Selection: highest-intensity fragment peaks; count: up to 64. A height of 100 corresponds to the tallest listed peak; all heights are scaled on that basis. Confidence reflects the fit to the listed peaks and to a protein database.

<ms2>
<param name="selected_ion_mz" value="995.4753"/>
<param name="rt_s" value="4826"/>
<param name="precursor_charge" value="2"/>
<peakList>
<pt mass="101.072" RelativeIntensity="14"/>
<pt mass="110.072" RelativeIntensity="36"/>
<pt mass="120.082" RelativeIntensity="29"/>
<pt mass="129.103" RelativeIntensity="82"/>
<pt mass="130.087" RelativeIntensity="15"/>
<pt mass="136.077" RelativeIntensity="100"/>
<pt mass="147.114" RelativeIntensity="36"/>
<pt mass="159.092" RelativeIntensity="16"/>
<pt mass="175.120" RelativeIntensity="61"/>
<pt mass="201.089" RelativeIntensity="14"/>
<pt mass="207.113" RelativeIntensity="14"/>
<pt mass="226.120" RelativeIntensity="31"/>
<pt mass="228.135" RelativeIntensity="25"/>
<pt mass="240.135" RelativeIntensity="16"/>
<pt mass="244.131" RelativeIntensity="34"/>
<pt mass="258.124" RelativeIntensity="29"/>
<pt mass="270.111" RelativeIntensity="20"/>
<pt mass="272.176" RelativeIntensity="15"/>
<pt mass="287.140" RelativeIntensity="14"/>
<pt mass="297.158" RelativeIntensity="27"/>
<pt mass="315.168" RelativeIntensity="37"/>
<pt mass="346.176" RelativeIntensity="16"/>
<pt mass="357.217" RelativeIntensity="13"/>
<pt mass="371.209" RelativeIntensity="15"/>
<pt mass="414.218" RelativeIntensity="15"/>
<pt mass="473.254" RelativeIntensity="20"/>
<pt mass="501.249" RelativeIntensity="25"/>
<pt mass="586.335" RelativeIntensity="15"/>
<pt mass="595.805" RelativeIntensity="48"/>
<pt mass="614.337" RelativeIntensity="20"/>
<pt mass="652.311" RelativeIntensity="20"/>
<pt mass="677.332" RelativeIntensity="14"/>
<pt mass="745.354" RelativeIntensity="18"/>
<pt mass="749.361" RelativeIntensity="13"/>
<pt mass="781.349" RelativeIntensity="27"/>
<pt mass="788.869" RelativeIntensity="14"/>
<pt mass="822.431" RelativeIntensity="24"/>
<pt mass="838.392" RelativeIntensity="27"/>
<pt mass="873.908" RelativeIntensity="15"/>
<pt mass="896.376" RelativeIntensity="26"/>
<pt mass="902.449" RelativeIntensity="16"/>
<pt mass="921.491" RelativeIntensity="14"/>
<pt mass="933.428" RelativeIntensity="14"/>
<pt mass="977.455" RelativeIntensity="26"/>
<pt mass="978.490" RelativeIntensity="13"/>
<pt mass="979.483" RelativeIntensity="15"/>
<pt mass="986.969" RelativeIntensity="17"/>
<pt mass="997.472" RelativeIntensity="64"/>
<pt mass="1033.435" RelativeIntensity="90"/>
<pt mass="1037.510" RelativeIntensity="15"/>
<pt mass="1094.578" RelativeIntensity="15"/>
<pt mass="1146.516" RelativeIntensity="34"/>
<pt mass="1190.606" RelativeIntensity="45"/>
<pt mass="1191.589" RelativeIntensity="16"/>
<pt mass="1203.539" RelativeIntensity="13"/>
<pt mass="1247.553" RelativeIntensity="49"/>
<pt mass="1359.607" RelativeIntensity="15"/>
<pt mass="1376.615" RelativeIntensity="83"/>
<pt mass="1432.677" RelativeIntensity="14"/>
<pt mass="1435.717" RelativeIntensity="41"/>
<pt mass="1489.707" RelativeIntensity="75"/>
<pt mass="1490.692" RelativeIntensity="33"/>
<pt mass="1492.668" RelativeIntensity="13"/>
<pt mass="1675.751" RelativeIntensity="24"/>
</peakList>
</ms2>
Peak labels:
175.120,y1 +R
652.311,y5
781.349,y6 +E
896.376,y7 +D
1033.435,y8 +H
1146.516,y9 +L
1247.553,y10 +T
1376.615,y11 +E
1489.707,y12 +I
745.354,y12^2
1675.751,y13 +W
838.392,y13^2
873.908,y14^2 +A
244.131,b2 +DK
315.168,b3 +A
501.249,b4 +W
614.337,b5 +I
1094.578,b9
287.140,y2-NH3
1359.607,y11-NH3
226.120,b2-H2O
297.158,b3-H2O
1191.589,b10-H2O
473.254,a4
586.335,a5
986.969,p-NH3^2
201.089,internal-EA
258.124,internal-AW
371.209,internal-AWI
110.072,immonium H
136.077,immonium Y
159.092,immonium W
Potential peptides:
#1 DKAWIETLHDEAYNER (confidence 0.99)
Modified residues: none
Precursor error: +6.6 ppm
Bonds covered: 11 of 15
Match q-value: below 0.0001
Source protein: Alternative oxidase 1, mitochondrial (AOX1, O93853)
Residues: 205-220
Protein's organism: Candida albicans
Precursor neutral mass: 1988.936 Da
Order taken from the database: D1-K2, A12-E15

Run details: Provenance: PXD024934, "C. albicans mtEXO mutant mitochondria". Organism(s): Candida albicans. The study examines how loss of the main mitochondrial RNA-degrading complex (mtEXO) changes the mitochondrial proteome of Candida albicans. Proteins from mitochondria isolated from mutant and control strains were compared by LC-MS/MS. Sample details: material: isolated mitochondria; extract: FASP trypsin digest. Digested with trypsin. MS2 spectra: HCD, acquired on LTQ Orbitrap Elite.